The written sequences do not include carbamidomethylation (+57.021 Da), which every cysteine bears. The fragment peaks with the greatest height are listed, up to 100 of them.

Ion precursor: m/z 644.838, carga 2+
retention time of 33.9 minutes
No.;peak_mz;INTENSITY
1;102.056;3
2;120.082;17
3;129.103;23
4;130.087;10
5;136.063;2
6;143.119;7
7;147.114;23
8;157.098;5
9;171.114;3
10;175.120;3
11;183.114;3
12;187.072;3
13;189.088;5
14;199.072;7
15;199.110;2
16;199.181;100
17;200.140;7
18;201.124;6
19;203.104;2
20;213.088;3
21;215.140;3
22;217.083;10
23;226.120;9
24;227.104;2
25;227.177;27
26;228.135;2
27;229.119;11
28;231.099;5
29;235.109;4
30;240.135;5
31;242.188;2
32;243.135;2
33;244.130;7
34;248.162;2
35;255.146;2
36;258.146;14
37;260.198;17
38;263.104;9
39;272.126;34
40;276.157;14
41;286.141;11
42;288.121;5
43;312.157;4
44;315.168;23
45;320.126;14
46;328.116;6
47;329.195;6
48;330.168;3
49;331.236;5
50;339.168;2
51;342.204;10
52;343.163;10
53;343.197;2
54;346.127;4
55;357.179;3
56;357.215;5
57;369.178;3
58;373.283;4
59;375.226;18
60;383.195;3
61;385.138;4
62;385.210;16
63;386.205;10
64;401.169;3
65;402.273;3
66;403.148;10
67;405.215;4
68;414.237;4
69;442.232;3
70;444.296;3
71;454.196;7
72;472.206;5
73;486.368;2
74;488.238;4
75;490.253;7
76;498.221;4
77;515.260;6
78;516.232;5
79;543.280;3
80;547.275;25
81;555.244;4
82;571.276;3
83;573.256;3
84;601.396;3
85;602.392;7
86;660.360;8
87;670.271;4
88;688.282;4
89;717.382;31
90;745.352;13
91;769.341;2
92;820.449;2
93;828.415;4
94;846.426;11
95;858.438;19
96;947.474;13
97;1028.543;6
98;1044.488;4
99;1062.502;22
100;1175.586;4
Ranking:
#1 LLDTEGLGDVEK (99%)
Modified residues: none; Formula: C55H93N13O22; Share of listed intensity explained: 64%; Backbone bonds with an ion: 11 of 11
Peak annotations:
102.06	Imm-E
129.10	y1-18
130.09	y1-17
143.12	internal GL-28
147.11	y1
171.11	internal GL
187.07	internal EG
189.09	internal DT-28
199.07	internal DT-18
199.18	a2
201.12	internal LD-28
203.10	internal TE-28
213.09	internal TE-18
217.08	internal DT
227.18	b2
228.14	internal GLG
229.12	internal LD
231.10	internal TE
258.15	y2-18
272.13	internal GDV
276.16	y2
286.14	internal LGD
288.12	internal TEG
312.16	internal LDT-18
328.12	internal DTE-18
330.17	internal LDT
342.20	b3
343.16	internal GLGD
346.13	internal DTE
357.18	internal EGLG
357.22	y3-18
375.23	y3
385.21	internal LGDV
401.17	internal GDVE
403.15	internal DTEG
490.25	y4
547.28	y5
660.36	y6
717.38	y7
828.42	y8-18
846.43	y8
947.47	y9
1044.49	y10-18
1062.50	y10
1175.59	y11

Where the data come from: This one is from Homo sapiens. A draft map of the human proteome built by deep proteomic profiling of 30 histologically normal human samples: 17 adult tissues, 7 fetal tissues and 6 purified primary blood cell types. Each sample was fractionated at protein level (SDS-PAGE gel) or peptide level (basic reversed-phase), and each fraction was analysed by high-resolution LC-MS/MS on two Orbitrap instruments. Conditions of this sample: clinical group: histologically normal; time: adult; material: monocytes; extract: basic reversed-phase peptide fractionation; method: basic reversed-phase fractionation, LTQ Orbitrap Velos; fraction: 15. Fragmentation was carried out by HCD.